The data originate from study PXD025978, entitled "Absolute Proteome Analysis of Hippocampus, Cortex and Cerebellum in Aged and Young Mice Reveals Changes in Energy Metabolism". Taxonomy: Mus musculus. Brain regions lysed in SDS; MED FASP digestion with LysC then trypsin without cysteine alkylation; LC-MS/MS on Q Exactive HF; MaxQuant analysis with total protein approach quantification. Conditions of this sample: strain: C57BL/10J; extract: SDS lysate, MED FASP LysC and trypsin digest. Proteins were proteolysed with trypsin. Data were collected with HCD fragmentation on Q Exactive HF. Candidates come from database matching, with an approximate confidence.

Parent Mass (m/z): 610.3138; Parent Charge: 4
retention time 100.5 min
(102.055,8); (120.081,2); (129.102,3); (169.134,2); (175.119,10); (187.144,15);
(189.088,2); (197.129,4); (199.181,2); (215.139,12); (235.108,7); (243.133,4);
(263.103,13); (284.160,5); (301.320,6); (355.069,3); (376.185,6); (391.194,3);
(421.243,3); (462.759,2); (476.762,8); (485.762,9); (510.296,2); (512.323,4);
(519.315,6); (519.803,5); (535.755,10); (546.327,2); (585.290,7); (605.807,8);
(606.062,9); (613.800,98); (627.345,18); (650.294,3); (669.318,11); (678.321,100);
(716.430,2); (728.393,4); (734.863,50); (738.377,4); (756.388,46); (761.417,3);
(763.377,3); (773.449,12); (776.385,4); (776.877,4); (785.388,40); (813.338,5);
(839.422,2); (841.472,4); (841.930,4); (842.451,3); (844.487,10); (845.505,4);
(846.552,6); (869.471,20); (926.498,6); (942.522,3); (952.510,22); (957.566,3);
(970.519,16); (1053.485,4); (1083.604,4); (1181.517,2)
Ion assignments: 175.119 (y1); 391.194 (y3); 650.294 (y5); 535.755 (y8++); 585.290 (y9++); 613.800 (y10++); 678.321 (y11++); 734.863 (y12++); 785.388 (y13++); 841.930 (y14++); 512.323 (b4); 627.345 (b5); 756.388 (b6); 869.471 (b7); 970.519 (b8); 485.762 (b8++); 1083.604 (b9); 1053.485 (y8-NH3); 669.318 (y11-H2O++); 776.385 (y13-H2O++); 776.877 (y13-NH3++); 738.377 (b6-H2O); 952.510 (b8-H2O); 476.762 (b8-H2O++); 102.055 (a1); 728.393 (a6); 841.472 (a7); 942.522 (a8); 605.807 (precursor-H2O++++); 606.062 (precursor-NH3++++); 187.144 (int. LT-CO); 197.129 (int. LT-H2O); 215.139 (int. LT); 243.133 (int. EL)
First choice: ERLLDELTLEGVTRYMQSER (prob. 98%)
PTMs: none
Calculated monoisotopic mass: 2437.2271 Da
Mass error: -0.4 ppm
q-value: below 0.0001
Measured neutral mass: 2437.226 Da
Order not shown by the fragments: E1-L4, T13-Y15, M16-Q17, S18-E19
Probably mixed in: DFLAGGIAAAVSK [z=2] - 263.103 (b2); 376.185 (b3); 546.327 (y6); 716.430 (y8); 773.449 (y9); 844.487 (y10); 957.566 (y11)